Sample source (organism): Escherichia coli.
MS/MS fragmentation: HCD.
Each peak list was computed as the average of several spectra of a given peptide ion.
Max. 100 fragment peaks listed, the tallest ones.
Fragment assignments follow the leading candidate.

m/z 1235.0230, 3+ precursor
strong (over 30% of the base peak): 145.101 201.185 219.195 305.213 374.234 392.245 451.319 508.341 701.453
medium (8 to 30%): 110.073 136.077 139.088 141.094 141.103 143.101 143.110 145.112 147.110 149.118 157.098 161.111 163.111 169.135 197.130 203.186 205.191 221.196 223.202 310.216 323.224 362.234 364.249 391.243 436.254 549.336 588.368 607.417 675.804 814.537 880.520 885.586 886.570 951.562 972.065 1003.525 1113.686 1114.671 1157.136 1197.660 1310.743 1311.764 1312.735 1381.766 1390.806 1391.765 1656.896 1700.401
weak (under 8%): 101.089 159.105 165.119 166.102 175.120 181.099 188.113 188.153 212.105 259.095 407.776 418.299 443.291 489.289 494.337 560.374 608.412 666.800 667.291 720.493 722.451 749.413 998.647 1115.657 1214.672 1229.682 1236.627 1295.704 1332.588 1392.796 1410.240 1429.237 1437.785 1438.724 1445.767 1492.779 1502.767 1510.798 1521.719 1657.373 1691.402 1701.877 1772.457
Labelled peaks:
451.319: y(1)
508.341: y(2)
607.417: y(3)
720.493: y(4)
880.520: y(5)
951.562: y(6)
1310.743: y(9)
1381.766: y(10)
972.065: y(12)++
1157.136: y(16)++
1295.704: y(18)++
392.245: b(1)
489.289: b(2)
588.368: b(3)
701.453: b(4)
814.537: b(5)
885.586: b(6)
998.647: b(7)
1113.686: b(8)
1390.806: b(10)
364.249: a(1)
560.374: a(3)
310.216: internal PVL
494.337: internal PVLLA
136.077: immonium Y
305.213: tag ion
608.412: y(3) 13C
1311.764: y(9) 13C
Rank 1: (+304.21)-SPVLLALDYNPTGDK(+304.21)EAPVYAC(+57.02)LVGK(+304.21), probability 99%
Modified residues: an iTRAQ 8-plex tag on the N-terminus, an iTRAQ 8-plex tag on K15, carbamidomethylation on C22 and an iTRAQ 8-plex tag on K26; Calculated monoisotopic mass: 3702.0470 Da; Cleavages seen: 18 of 25; From protein: Peptidase B (pepB, P37095); Organism: Escherichia coli